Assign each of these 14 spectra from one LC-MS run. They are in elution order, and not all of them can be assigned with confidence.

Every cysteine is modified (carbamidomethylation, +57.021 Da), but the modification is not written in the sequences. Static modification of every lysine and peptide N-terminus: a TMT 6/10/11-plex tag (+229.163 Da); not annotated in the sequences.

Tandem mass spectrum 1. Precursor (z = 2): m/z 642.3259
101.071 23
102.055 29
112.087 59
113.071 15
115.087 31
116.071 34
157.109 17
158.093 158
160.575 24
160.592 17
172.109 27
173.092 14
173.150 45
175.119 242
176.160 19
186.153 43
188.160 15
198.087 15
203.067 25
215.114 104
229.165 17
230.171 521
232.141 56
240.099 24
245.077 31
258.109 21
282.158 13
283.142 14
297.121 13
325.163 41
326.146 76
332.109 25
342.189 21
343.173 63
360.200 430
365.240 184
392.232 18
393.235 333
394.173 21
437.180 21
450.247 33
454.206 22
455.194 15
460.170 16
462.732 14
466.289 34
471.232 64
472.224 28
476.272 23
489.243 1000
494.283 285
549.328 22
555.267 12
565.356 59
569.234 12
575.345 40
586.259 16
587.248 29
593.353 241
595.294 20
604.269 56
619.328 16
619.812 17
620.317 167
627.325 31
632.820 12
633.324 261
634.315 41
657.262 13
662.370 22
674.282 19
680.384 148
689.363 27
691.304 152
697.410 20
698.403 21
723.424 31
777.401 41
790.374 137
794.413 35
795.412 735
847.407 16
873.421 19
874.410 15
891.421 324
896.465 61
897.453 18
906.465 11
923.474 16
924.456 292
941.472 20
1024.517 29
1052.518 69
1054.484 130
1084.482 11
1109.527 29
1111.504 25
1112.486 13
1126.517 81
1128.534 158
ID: YTVSDEQGR
Chance of being right: 99%
Fragment assignments: 101.071 [immonium Q], 102.055 [immonium E], 112.087 [immonium R-NH3], 157.109 [y(1)-H2O], 158.093 [y(1)-NH3], 175.119 [y(1)], 203.067 [internal SD], 215.114 [y(2)-NH3], 230.171 [cleaved tag], 232.141 [y(2)], 240.099 [internal EQ-H2O], 245.077 [internal DE], 258.109 [internal EQ], 332.109 [internal SDE], 342.189 [y(3)-H2O], 343.173 [y(3)-NH3], 360.200 [y(3)], 365.240 [a(1)], 393.235 [b(1)], 460.170 [internal SDEQ], 466.289 [a(2)], 471.232 [y(4)-H2O], 476.272 [b(2)-H2O], 489.243 [y(4)], 494.283 [b(2)], 565.356 [a(3)], 575.345 [b(3)-H2O], 586.259 [y(5)-H2O], 587.248 [y(5)-NH3], 593.353 [b(3)], 604.269 [y(5)], 633.324 [prec-H2O(2+)], 662.370 [b(4)-H2O], 674.282 [y(6)-NH3], 680.384 [b(4)], 691.304 [y(6)], 777.401 [b(5)-H2O], 790.374 [y(7)], 795.412 [b(5)], 891.421 [y(8)], 896.465 [a(6)], 924.456 [b(6)], 1024.517 [a(7)], 1052.518 [b(7)], 1109.527 [b(8)]

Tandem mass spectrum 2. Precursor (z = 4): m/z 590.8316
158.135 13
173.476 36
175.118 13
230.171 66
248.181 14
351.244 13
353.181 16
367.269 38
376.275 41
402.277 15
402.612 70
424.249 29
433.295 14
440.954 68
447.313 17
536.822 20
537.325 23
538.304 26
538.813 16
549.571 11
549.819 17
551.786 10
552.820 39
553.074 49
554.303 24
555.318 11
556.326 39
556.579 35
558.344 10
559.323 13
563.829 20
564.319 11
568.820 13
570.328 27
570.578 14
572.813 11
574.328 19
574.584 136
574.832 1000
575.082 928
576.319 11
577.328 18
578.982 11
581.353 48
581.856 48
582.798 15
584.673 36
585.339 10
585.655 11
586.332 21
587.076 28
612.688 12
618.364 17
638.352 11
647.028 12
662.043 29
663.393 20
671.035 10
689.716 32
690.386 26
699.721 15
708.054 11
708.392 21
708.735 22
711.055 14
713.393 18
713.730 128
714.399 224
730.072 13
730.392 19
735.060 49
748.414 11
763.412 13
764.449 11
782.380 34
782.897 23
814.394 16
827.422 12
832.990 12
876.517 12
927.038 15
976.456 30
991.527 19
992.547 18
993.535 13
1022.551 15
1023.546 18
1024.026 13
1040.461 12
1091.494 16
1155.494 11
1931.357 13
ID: M[Oxidation]MTSGATDDKDKK
Chance of being right: 65%
Other possibilities: MM[Oxidation]TSGATDDKDKK (25%)
Too few site-determining ions to place the modification firmly.
Fragment assignments, assuming the first: 230.171 [cleaved tag], 367.269 [y(2)(2+)], 376.275 [y(1)], 402.612 [y(4)(3+)], 440.954 [y(5)(3+)], 574.832 [prec-CH4SO(4+)], 575.082 [prec-CH4SO(4+)+i], 584.673 [y(10)(3+)], 586.332 [prec-H2O(4+)], 618.364 [y(11)(3+)], 662.043 [y(12)(3+)], 814.394 [b(11)(2+)], 832.990 [y(9)(2+)], 876.517 [y(10)(2+)], 927.038 [y(11)(2+)], 976.456 [b(8)-CH4SO], 992.547 [y(12)(2+)], 1040.461 [b(8)], 1091.494 [b(9)-CH4SO], 1155.494 [b(9)]

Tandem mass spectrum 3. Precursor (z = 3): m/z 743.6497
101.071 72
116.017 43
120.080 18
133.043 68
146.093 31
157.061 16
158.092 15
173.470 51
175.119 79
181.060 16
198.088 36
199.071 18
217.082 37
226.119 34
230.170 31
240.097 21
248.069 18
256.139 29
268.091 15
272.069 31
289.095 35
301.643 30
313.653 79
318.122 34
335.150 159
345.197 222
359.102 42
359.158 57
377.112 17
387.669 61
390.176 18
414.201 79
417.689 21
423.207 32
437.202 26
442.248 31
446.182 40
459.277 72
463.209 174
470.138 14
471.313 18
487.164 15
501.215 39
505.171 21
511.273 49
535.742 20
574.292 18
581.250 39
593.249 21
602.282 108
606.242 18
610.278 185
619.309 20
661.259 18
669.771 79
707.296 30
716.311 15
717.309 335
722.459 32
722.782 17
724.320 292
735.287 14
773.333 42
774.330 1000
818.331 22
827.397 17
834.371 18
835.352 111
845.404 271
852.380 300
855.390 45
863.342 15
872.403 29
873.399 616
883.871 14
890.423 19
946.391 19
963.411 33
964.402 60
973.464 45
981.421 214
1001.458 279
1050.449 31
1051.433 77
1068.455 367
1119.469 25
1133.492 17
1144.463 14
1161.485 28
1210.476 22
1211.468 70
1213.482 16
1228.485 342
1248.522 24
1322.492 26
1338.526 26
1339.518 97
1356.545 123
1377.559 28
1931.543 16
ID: DPCDGVQCSEQNFQCR
Chance of being right: 99%
Fragment assignments: 101.071 [immonium Q], 120.080 [immonium F], 133.043 [immonium C(cam)], 158.092 [y(1)-NH3], 175.119 [y(1)], 199.071 [internal SE-H2O], 217.082 [internal SE], 230.170 [cleaved tag], 248.069 [internal CS], 289.095 [internal QC], 318.122 [y(2)-NH3], 335.150 [y(2)], 345.197 [b(1)], 359.102 [internal CSE-H2O], 377.112 [internal CSE], 390.176 [internal QNF], 442.248 [b(2)], 446.182 [y(3)-NH3], 463.209 [y(3)], 505.171 [internal QCSE], 574.292 [a(3)], 593.249 [y(4)-NH3], 602.282 [b(3)], 610.278 [y(4)], 669.771 [y(10)-H2O(2+)], 707.296 [y(5)-NH3], 717.309 [b(4)], 724.320 [y(5)], 774.330 [b(5)], 835.352 [y(6)-NH3], 845.404 [a(6)], 852.380 [y(6)], 855.390 [b(6)-H2O], 873.399 [b(6)], 963.411 [y(7)-H2O], 964.402 [y(7)-NH3], 973.464 [a(7)], 981.421 [y(7)], 1001.458 [b(7)], 1050.449 [y(8)-H2O], 1051.433 [y(8)-NH3], 1068.455 [y(8)], 1133.492 [a(8)], 1144.463 [b(8)-NH3], 1161.485 [b(8)], 1210.476 [y(9)-H2O], 1211.468 [y(9)-NH3], 1228.485 [y(9)], 1248.522 [b(9)], 1338.526 [y(10)-H2O], 1339.518 [y(10)-NH3], 1356.545 [y(10)], 1377.559 [b(10)]

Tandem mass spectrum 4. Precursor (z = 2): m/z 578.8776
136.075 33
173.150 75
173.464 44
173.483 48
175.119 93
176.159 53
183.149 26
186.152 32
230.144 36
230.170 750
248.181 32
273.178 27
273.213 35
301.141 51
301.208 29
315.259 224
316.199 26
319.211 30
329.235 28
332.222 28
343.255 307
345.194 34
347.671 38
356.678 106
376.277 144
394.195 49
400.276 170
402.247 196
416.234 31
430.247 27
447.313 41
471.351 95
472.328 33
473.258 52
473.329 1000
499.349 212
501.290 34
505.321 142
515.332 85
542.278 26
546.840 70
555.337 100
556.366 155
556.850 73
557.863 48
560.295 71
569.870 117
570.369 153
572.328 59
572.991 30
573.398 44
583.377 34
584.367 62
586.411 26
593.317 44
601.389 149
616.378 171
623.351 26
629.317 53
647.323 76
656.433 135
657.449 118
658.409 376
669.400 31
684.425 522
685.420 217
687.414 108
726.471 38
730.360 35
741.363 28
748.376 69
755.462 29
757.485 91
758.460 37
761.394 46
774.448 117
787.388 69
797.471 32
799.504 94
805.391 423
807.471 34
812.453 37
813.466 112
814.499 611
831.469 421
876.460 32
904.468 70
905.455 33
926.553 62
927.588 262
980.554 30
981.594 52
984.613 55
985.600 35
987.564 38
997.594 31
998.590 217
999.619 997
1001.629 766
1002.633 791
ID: IGVGQPK
Chance of being right: 99%
Fragment assignments: 230.170 [cleaved tag], 315.259 [a(1)], 343.255 [b(1)], 376.277 [y(1)], 400.276 [b(2)], 471.351 [a(3)], 473.329 [y(2)], 499.349 [b(3)], 556.366 [b(4)], 569.870 [prec-H2O(2+)], 570.369 [prec-NH3(2+)], 583.377 [y(3)-H2O], 584.367 [y(3)-NH3], 601.389 [y(3)], 656.433 [a(5)], 658.409 [y(4)], 684.425 [b(5)], 757.485 [y(5)], 797.471 [y(6)-NH3], 814.499 [y(6)]

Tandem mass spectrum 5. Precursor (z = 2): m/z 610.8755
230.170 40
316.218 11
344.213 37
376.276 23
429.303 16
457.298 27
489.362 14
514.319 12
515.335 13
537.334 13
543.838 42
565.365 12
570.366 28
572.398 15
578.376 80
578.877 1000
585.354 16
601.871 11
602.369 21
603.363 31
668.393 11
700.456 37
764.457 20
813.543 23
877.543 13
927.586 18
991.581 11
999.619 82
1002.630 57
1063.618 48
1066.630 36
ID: NLGAM[Oxidation]LK
Chance of being right: 90%
Fragment assignments: 230.170 [cleaved tag], 316.218 [a(1)], 344.213 [b(1)], 376.276 [y(1)], 429.303 [a(2)], 457.298 [b(2)], 489.362 [y(2)], 514.319 [b(3)], 572.398 [y(3)-CH4SO], 578.877 [prec-CH4SO(2+)], 585.354 [b(4)], 601.871 [prec-H2O(2+)], 602.369 [prec-NH3(2+)], 668.393 [b(5)-CH4SO], 700.456 [y(5)-CH4SO], 764.457 [y(5)], 813.543 [y(6)-CH4SO], 877.543 [y(6)]

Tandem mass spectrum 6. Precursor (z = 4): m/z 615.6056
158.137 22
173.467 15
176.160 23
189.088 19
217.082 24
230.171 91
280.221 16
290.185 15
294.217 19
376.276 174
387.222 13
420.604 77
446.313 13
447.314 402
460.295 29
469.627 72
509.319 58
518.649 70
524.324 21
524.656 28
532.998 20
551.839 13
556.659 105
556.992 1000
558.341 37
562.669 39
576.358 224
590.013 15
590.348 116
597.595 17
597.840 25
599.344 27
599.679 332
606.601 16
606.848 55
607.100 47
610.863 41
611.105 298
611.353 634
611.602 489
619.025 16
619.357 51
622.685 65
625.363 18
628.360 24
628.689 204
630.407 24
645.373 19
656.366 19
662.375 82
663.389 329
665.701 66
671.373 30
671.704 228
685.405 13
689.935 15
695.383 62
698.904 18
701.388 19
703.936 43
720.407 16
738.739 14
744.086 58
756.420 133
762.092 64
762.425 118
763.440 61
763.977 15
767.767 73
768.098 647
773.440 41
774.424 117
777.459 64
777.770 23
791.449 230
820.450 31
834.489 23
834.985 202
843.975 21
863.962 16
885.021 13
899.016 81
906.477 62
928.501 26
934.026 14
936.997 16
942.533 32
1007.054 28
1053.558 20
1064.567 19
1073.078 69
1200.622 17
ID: KGEKEFFDQSEAK
Chance of being right: 99%
Fragment assignments: 189.088 [internal SE-CO], 217.082 [internal SE], 230.171 [cleaved tag], 294.217 [b(1)(2+)], 376.276 [y(1)], 387.222 [y(5)-H2O(2+)], 420.604 [b(5)(3+)], 447.314 [y(2)], 469.627 [b(6)(3+)], 518.649 [b(7)(3+)], 556.992 [b(8)(3+)], 558.341 [y(3)-H2O], 576.358 [y(3)], 599.679 [b(9)(3+)], 611.105 [prec-H2O(4+)], 611.353 [prec-NH3(4+)], 611.602 [prec-NH3(4+)+i], 628.689 [b(10)(3+)], 630.407 [b(5)(2+)], 645.373 [y(4)-H2O], 663.389 [y(4)], 671.704 [b(11)(3+)], 695.383 [b(12)(3+)], 703.936 [b(6)(2+)], 773.440 [y(5)-H2O], 774.424 [y(5)-NH3], 791.449 [y(5)], 834.985 [b(8)(2+)], 899.016 [b(9)(2+)], 906.477 [y(6)], 934.026 [b(10)-NH3(2+)], 936.997 [y(12)(2+)], 942.533 [b(10)(2+)], 1007.054 [b(11)(2+)], 1200.622 [y(8)]

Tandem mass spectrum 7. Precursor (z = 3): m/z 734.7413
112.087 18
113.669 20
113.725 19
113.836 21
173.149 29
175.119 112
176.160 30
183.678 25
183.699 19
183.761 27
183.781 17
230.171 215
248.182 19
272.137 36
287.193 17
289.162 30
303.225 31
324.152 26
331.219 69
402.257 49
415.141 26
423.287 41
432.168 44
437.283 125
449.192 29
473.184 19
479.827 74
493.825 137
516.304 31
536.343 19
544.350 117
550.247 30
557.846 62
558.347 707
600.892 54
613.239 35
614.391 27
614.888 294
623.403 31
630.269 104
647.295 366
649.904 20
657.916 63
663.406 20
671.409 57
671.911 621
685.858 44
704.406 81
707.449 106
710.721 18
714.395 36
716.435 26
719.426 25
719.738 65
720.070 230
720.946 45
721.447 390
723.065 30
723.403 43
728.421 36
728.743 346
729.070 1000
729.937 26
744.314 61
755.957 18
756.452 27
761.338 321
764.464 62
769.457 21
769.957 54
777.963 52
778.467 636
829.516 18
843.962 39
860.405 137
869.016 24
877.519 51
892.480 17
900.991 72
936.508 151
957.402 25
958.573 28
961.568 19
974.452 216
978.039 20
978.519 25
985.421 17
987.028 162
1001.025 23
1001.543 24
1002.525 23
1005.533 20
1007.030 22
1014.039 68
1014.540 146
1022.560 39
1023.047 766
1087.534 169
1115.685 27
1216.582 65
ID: TANKLEINVNPTCNR
Chance of being right: 99%
Fragment assignments: 112.087 [immonium R-NH3], 175.119 [y(1)], 230.171 [cleaved tag], 272.137 [y(2)-NH3], 289.162 [y(2)], 303.225 [a(1)], 324.152 [y(5)(2+)], 331.219 [b(1)], 402.257 [b(2)], 432.168 [y(3)-NH3], 437.283 [b(4)(2+)], 449.192 [y(3)], 473.184 [internal NPTC], 493.825 [b(5)(2+)], 516.304 [b(3)], 550.247 [y(4)], 558.347 [b(6)(2+)], 614.888 [b(7)(2+)], 630.269 [y(5)-NH3], 647.295 [y(5)], 671.911 [b(8)(2+)], 721.447 [b(9)(2+)], 728.743 [prec-H2O(3+)], 729.070 [prec-NH3(3+)], 744.314 [y(6)-NH3], 761.338 [y(6)], 769.457 [b(10)-H2O(2+)], 769.957 [b(10)-NH3(2+)], 778.467 [b(10)(2+)], 843.962 [y(12)(2+)], 860.405 [y(7)], 877.519 [b(12)(2+)], 892.480 [y(13)-NH3(2+)], 900.991 [y(13)(2+)], 936.508 [y(14)(2+)], 974.452 [y(8)], 1087.534 [y(9)], 1115.685 [b(6)], 1216.582 [y(10)]

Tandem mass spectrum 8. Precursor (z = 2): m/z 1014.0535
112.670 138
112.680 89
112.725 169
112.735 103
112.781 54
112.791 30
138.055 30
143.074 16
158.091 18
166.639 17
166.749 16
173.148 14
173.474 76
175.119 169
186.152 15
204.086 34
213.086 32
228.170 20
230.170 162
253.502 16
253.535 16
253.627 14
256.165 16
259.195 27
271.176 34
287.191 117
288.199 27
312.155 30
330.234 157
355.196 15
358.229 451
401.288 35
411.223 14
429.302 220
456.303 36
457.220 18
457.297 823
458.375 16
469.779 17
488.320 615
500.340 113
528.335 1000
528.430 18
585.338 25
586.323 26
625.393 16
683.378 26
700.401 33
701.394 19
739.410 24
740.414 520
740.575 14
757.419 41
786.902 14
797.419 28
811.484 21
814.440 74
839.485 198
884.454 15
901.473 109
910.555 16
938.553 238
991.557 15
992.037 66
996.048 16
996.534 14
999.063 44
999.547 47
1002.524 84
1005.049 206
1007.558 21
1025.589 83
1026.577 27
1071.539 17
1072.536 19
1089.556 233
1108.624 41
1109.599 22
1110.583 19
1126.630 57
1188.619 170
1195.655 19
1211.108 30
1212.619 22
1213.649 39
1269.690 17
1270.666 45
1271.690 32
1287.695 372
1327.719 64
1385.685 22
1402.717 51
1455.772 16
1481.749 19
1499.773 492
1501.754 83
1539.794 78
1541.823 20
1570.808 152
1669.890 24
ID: GAVAPDVVSTSGGPDSLLR
Chance of being right: 99%
Fragment assignments: 158.091 [y(1)-NH3], 175.119 [y(1)], 213.086 [internal PD], 230.170 [cleaved tag], 259.195 [a(1)], 271.176 [y(2)-NH3], 287.191 [b(1)], 288.199 [y(2)], 312.155 [internal PDV], 330.234 [a(2)], 358.229 [b(2)], 401.288 [y(3)], 411.223 [internal PDVV], 429.302 [a(3)], 457.297 [b(3)], 488.320 [y(4)], 500.340 [a(4)], 528.335 [b(4)], 585.338 [y(5)-H2O], 586.323 [y(5)-NH3], 625.393 [b(5)], 683.378 [y(6)-NH3], 700.401 [y(6)], 739.410 [y(7)-H2O], 740.414 [b(6)], 757.419 [y(7)], 797.419 [y(8)-NH3], 811.484 [a(7)], 814.440 [y(8)], 839.485 [b(7)], 884.454 [y(9)-NH3], 901.473 [y(9)], 910.555 [a(8)], 938.553 [b(8)], 1002.524 [y(10)], 1005.049 [prec-H2O(2+)], 1025.589 [b(9)], 1071.539 [y(11)-H2O], 1072.536 [y(11)-NH3], 1089.556 [y(11)], 1108.624 [b(10)-H2O], 1126.630 [b(10)], 1188.619 [y(12)], 1195.655 [b(11)-H2O], 1213.649 [b(11)], 1269.690 [y(13)-H2O], 1287.695 [y(13)], 1327.719 [b(13)], 1385.685 [y(14)-NH3], 1402.717 [y(14)], 1481.749 [y(15)-H2O], 1499.773 [y(15)], 1539.794 [b(15)], 1570.808 [y(16)], 1669.890 [y(17)]

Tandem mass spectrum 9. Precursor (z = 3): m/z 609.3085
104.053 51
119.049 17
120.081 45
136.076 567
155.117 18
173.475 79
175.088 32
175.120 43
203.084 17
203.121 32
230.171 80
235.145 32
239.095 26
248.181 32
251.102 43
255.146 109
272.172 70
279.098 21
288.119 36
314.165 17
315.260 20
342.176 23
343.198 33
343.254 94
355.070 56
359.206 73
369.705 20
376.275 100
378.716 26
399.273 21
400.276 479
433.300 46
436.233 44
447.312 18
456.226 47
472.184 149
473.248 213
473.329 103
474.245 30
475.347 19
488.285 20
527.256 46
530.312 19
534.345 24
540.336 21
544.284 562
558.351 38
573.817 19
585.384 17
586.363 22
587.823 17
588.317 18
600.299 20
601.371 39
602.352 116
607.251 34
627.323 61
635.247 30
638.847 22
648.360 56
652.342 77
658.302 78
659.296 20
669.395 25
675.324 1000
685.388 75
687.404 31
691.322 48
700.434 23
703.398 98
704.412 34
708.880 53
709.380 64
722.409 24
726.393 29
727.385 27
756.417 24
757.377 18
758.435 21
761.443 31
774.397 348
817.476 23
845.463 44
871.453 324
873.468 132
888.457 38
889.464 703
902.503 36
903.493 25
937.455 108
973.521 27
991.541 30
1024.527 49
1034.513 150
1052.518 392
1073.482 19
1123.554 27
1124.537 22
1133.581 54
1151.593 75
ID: LGW[Oxidation]TADYVMANSPR
Chance of being right: 99%
Fragment assignments: 104.053 [immonium M], 136.076 [immonium Y], 175.120 [y(1)], 203.084 [internal MA], 230.171 [cleaved tag], 251.102 [internal DY-CO], 255.146 [y(2)-NH3], 272.172 [y(2)], 279.098 [internal DY], 288.119 [internal TAD], 315.260 [a(1)], 342.176 [y(3)-NH3], 343.254 [b(1)], 359.206 [y(3)], 400.276 [b(2)], 473.248 [y(4)], 527.256 [y(5)-NH3], 544.284 [y(5)], 602.352 [b(3)], 658.302 [y(6)-NH3], 675.324 [y(6)], 685.388 [b(4)-H2O], 703.398 [b(4)], 756.417 [b(5)-H2O], 774.397 [y(7)], 871.453 [b(6)-H2O], 889.464 [b(6)], 937.455 [y(8)], 1024.527 [a(7)], 1034.513 [b(7)-H2O], 1052.518 [b(7)], 1133.581 [b(8)-H2O], 1151.593 [b(8)]

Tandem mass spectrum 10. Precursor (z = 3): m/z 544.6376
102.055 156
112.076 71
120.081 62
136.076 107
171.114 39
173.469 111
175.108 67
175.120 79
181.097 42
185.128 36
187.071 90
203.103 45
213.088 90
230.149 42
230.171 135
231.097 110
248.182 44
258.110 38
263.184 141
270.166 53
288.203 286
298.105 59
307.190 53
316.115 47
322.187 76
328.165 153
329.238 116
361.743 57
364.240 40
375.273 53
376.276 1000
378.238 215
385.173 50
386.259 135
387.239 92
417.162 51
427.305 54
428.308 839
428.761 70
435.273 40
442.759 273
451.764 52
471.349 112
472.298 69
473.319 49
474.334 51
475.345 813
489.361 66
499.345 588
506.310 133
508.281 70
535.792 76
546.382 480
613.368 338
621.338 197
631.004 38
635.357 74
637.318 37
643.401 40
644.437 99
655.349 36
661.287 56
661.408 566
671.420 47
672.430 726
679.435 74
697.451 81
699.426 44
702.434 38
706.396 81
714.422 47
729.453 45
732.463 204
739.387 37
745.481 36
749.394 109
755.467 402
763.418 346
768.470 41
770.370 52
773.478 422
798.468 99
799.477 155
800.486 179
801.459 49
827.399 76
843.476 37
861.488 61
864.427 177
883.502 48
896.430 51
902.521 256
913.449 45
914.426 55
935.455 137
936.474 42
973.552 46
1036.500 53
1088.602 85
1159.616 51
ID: VGIPTADQDAIFR
Chance of being right: 99%
Fragment assignments: 120.081 [immonium F], 175.120 [y(1)], 230.171 [cleaved tag], 322.187 [y(2)], 329.238 [b(1)], 386.259 [b(2)], 435.273 [y(3)], 471.349 [a(3)], 499.345 [b(3)], 506.310 [y(4)], 621.338 [y(5)], 679.435 [b(5)-H2O], 697.451 [b(5)], 749.394 [y(6)], 768.470 [b(6)], 864.427 [y(7)], 883.502 [b(7)], 935.455 [y(8)], 1036.500 [y(9)]

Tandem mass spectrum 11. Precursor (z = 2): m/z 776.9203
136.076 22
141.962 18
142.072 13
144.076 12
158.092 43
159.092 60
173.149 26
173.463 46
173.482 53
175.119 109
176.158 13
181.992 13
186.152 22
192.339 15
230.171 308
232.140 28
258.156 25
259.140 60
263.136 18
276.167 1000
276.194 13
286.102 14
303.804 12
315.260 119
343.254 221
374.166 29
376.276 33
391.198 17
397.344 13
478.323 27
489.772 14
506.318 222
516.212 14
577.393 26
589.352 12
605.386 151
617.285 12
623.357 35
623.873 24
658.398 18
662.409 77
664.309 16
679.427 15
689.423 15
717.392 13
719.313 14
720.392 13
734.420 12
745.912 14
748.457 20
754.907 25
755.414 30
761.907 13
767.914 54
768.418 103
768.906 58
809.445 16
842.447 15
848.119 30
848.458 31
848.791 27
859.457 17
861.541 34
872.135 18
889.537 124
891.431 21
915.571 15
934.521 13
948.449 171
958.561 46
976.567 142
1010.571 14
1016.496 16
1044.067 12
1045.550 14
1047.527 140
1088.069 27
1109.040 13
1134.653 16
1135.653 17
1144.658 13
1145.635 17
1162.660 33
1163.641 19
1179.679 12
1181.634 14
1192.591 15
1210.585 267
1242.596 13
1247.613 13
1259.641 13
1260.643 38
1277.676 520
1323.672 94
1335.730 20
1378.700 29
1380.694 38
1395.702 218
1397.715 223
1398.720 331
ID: LYVGNLSWDTR
Chance of being right: 99%
Fragment assignments: 136.076 [immonium Y], 158.092 [y(1)-NH3], 159.092 [immonium W], 175.119 [y(1)], 230.171 [cleaved tag], 258.156 [y(2)-H2O], 259.140 [y(2)-NH3], 276.167 [y(2)], 315.260 [a(1)], 343.254 [b(1)], 374.166 [y(3)-NH3], 391.198 [y(3)], 478.323 [a(2)], 506.318 [b(2)], 577.393 [a(3)], 605.386 [b(3)], 662.409 [b(4)], 664.309 [y(5)], 767.914 [prec-H2O(2+)], 861.541 [a(6)], 889.537 [b(6)], 891.431 [y(7)], 948.449 [y(8)], 958.561 [b(7)-H2O], 976.567 [b(7)], 1047.527 [y(9)], 1210.585 [y(10)], 1260.643 [b(9)-NH3], 1277.676 [b(9)]

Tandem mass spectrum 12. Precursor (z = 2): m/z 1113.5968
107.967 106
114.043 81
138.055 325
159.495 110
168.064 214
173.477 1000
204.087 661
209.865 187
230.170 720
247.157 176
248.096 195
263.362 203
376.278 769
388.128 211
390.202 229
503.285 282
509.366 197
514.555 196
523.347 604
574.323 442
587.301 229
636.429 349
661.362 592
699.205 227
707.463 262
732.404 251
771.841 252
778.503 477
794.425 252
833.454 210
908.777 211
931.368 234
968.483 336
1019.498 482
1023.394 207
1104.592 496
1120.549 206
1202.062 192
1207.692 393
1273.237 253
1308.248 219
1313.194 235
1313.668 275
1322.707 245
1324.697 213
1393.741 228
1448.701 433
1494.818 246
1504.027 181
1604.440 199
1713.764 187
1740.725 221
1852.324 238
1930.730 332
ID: CLASATADTAAADAAIFK
Chance of being right: 99%
Fragment assignments: 230.170 [cleaved tag], 376.278 [y(1)], 390.202 [b(1)], 503.285 [b(2)], 523.347 [y(2)], 574.323 [b(3)], 636.429 [y(3)], 661.362 [b(4)], 707.463 [y(4)], 732.404 [b(5)], 778.503 [y(5)], 833.454 [b(6)], 1019.498 [b(8)], 1104.592 [prec-H2O(2+)], 1120.549 [b(9)], 1207.692 [y(10)], 1322.707 [y(11)], 1393.741 [y(12)], 1448.701 [b(13)], 1494.818 [y(13)]

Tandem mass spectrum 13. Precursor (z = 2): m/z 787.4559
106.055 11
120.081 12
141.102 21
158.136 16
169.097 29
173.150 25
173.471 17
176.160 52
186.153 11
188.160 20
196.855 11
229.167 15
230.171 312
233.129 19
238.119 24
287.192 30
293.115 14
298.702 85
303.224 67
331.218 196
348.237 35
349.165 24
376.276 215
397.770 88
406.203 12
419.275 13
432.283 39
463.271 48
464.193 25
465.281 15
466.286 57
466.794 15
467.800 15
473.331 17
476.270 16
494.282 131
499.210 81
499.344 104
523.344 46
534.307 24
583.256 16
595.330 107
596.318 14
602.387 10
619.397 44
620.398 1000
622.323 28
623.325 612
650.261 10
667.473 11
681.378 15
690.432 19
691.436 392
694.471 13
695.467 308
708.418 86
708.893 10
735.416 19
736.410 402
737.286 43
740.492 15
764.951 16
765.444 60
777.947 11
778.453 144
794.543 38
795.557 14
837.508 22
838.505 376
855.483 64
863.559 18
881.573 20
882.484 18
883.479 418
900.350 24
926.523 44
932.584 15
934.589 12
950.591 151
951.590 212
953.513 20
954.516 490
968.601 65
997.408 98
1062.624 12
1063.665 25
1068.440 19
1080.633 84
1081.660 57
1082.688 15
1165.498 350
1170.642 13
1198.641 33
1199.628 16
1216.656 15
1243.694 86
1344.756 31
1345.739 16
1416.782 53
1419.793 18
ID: TYEIFAPFK
Chance of being right: 99%
Fragment assignments: 120.081 [immonium F], 141.102 [internal AP-CO], 169.097 [internal AP], 230.171 [cleaved tag], 293.115 [internal YE], 303.224 [a(1)], 331.218 [b(1)], 376.276 [y(1)], 466.286 [a(2)], 476.270 [b(2)-H2O], 494.282 [b(2)], 523.344 [y(2)], 595.330 [a(3)], 602.387 [y(3)-H2O], 620.398 [y(3)], 623.325 [b(3)], 691.436 [y(4)], 708.418 [a(4)], 736.410 [b(4)], 778.453 [prec-H2O(2+)], 838.505 [y(5)], 855.483 [a(5)], 883.479 [b(5)], 926.523 [a(6)], 951.590 [y(6)], 954.516 [b(6)], 1062.624 [y(7)-H2O], 1080.633 [y(7)], 1170.642 [a(8)], 1198.641 [b(8)], 1243.694 [y(8)]

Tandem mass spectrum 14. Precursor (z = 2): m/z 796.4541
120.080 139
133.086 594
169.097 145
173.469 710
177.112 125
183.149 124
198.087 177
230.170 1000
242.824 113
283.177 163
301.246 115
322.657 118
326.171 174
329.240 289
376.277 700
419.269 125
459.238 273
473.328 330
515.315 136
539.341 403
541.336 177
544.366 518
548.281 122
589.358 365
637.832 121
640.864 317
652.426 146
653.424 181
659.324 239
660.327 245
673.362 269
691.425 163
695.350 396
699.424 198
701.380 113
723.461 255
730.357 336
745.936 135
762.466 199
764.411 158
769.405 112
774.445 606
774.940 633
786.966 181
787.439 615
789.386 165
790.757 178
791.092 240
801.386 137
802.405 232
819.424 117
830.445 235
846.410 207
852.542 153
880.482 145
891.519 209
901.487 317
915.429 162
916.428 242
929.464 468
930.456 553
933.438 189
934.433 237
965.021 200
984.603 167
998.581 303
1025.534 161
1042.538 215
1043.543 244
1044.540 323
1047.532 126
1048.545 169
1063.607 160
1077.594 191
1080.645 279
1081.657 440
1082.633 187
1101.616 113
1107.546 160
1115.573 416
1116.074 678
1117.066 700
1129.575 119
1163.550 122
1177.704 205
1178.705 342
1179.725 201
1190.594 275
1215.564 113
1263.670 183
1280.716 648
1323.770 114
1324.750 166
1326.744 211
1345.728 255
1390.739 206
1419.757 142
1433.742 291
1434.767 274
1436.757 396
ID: VWWEAFPAK
Chance of being right: 99%
Fragment assignments: 120.080 [immonium F], 230.170 [cleaved tag], 301.246 [a(1)], 329.240 [b(1)], 376.277 [y(1)], 515.315 [b(2)], 544.366 [y(3)], 691.425 [y(4)], 762.466 [y(5)], 787.439 [prec-H2O(2+)], 830.445 [b(4)], 891.519 [y(6)], 901.487 [b(5)], 1048.545 [b(6)], 1077.594 [y(7)], 1263.670 [y(8)]

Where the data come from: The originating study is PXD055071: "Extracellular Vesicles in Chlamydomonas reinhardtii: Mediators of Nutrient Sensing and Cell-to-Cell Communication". Material from Chlamydomonas reinhardtii was analysed. Conditions of this sample: material: extracellular vesicles from culture medium. The digesting enzyme was trypsin. Recorded with HCD fragmentation (instrument: Orbitrap Fusion).